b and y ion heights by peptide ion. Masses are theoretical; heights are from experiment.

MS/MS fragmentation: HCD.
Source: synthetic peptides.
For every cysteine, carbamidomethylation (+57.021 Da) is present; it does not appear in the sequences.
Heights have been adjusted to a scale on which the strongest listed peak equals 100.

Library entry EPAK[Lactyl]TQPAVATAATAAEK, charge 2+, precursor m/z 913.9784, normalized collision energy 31
147.113 9 [y1]
227.103 1 [b2]
276.155 8 [y2]
298.140 1 [b3]
347.193 11 [y3]
418.230 8 [y4]
497.764 4 [b9++]
498.256 14 [b4]
519.277 13 [y5]
550.801 1 [y12++]
583.806 8 [b11++]
590.314 8 [y6]
599.304 1 [b5]
619.325 4 [b12++]
654.843 3 [b13++]
661.352 3 [y7]
727.362 12 [b6]
762.399 20 [y8]
776.404 2 [b16++]
800.931 3 [y16++]
833.436 31 [y9]
895.452 11 [b8]
932.505 11 [y10]
1003.542 2 [y11]
1065.557 4 [b10]
1100.595 100 [y12]
1228.653 11 [y13]
1329.701 26 [y14]
1409.727 1 [b14]
1529.817 5 [y15]

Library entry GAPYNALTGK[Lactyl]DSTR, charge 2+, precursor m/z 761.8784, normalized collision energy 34
129.066 2 [b2]
175.119 21 [y1]
226.119 9 [b3]
363.199 19 [y3]
389.182 2 [b4]
478.226 9 [y4]
503.225 2 [b5]
574.262 5 [b6]
678.342 6 [y5]
687.346 2 [b7]
697.849 12 [y12++]
735.363 51 [y6]
836.411 100 [y7]
949.495 77 [y8]
1020.532 49 [y9]
1134.575 73 [y10]
1160.558 5 [b11]
1297.638 30 [y11]
1394.691 6 [y12]

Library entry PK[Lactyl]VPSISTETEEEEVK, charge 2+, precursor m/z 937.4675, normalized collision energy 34
147.113 7 [y1]
246.181 5 [y2]
298.176 100 [b2]
397.245 39 [b3]
633.309 4 [y5]
685.838 3 [b12++]
762.352 4 [y6]
863.399 8 [y7]
1180.522 10 [y10]
1293.606 5 [y11]
1370.669 4 [b12]
1380.638 4 [y12]
1477.690 44 [y13]
1576.759 8 [y14]